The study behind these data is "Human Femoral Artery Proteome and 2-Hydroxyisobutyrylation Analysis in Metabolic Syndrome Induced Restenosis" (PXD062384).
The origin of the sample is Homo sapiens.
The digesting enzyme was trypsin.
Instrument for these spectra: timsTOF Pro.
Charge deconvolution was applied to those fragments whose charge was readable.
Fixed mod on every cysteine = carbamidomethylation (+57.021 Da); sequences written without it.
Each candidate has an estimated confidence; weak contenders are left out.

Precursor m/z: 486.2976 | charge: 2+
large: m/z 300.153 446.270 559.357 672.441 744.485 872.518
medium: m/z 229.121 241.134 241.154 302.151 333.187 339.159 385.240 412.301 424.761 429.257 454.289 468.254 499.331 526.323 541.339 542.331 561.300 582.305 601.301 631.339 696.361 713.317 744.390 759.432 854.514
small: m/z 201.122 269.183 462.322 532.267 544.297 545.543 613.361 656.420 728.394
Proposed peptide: VEAILLASR (99%)
PTMs: none; Theoretical neutral mass: 970.5811 Da; Precursor mass error: -0.5 ppm; Bond coverage: 6 of 8; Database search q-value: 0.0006; Protein: Disheveled-associated activator of morphogenesis 2 (DAAM2, Q86T65); Order not fixed by the main ion series: A7-R9
Explained peaks: 333.187 [y3]; 446.270 [y4]; 559.357 [y5]; 672.441 [y6]; 872.518 [y8]; 229.121 [b2]; 300.153 [b3]; 526.323 [b5]; 541.339 [y5-H2O]; 542.331 [y5-NH3]; 854.514 [y8-H2O]; 201.122 [a2]